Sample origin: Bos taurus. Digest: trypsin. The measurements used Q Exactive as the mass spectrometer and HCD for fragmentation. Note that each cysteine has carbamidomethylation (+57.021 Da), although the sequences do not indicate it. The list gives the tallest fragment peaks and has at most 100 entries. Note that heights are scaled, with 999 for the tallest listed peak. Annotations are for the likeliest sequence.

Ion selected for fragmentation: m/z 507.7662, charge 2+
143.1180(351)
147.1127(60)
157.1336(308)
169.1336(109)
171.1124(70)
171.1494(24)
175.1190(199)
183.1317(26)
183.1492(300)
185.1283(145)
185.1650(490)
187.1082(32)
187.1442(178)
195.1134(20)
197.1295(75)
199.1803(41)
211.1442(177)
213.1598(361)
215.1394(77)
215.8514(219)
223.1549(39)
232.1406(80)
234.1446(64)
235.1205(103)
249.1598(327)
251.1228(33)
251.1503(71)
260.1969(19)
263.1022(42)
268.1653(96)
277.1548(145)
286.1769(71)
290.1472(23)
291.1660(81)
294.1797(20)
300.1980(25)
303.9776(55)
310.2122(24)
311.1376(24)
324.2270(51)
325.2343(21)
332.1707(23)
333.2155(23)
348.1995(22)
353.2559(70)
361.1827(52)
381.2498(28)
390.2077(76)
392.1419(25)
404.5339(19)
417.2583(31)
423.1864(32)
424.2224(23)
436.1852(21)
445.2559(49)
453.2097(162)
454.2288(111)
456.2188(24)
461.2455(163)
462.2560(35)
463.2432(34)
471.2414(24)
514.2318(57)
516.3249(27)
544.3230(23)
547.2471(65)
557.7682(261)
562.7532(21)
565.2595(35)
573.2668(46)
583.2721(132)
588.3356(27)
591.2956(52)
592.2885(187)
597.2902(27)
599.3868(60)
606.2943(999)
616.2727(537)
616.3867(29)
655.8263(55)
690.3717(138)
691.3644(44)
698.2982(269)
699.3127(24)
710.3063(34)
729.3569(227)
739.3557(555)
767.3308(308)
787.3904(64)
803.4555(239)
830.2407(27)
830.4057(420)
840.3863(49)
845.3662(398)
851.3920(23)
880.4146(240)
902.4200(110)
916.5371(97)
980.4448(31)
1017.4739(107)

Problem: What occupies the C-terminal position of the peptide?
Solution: Arginine, R.

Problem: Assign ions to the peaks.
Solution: 175.1190 y1; 290.1472 y2; 453.2097 y3; 616.2727 y4; 729.3569 y5; 830.4057 y6; 185.1283 b2; 286.1769 b3; 436.1852 y3-17; 463.2432 y7-18(2+); 268.1653 b3-18; 381.2498 b4-18; 157.1336 a2

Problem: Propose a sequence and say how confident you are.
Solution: ALTLYYDR
Chance of being right: 0.99
Further peaks fit a co-eluting peptide: GLFDEYGSK, charge 2, m/z 508.24; its peaks: 147.1127 y1; 171.1124 b2; 234.1446 y2; 291.1660 y3; 454.2288 y4; 583.2721 y5; 698.2982 y6; 845.3662 y7